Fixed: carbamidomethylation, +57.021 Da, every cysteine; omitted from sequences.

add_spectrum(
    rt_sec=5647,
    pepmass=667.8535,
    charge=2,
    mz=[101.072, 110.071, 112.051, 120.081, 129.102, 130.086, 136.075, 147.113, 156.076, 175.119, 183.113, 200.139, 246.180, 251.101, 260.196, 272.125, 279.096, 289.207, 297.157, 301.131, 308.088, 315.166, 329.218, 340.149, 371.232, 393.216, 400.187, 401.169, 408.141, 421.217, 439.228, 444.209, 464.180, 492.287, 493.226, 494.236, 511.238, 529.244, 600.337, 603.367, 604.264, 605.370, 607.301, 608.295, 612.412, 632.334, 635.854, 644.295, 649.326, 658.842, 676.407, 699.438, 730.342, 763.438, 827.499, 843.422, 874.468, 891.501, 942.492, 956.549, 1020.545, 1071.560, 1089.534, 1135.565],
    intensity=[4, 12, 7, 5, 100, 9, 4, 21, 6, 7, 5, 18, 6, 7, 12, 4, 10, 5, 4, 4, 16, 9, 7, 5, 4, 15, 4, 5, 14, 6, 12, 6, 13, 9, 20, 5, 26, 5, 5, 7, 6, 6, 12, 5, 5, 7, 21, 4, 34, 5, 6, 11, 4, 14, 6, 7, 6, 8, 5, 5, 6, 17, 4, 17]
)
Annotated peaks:
mz,ion
129.102,y1-H2O
147.113,y1
635.854,prec-CH4SO^2
200.139,b2
1135.565,y10
393.216,y3
763.438,y7
699.438,y7-CH4SO
130.086,y1-NH3
492.287,y4
315.166,b3
891.501,y8
329.218,y3-CH4SO
632.334,y11^2
843.422,b8
676.407,y6
605.370,y5
246.180,y2
827.499,y8-CH4SO
874.468,y8-NH3
444.209,b4
1020.545,y9
658.842,prec-H2O^2
942.492,b9
600.337,y11-CH4SO^2
183.113,b2-NH3
612.412,y6-CH4SO
101.072,immonium Q
730.342,b7
297.157,b3-H2O
1089.534,b10
371.232,int. SALV
Match: AKDEQSALVM[+15.9949]VK
Assignment confidence: almost certain
Other candidates: none in contention
Modified residues: oxidation on M10; Elemental formula: C56H99N15O20S; Error: +1.0 ppm; Explained intensity: 54%; Source protein: Spectrin beta chain (sptbn2, A0AB32TRJ9); Residues: 1628-1639; Measured neutral mass: 1333.692 Da; Order taken from the database: none

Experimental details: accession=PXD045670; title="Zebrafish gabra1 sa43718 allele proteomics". Taxon: Danio rerio. Sample conditions: material: whole brain homogenate. The protein sample was treated with trypsin for digestion. Spectra were acquired on Q Exactive.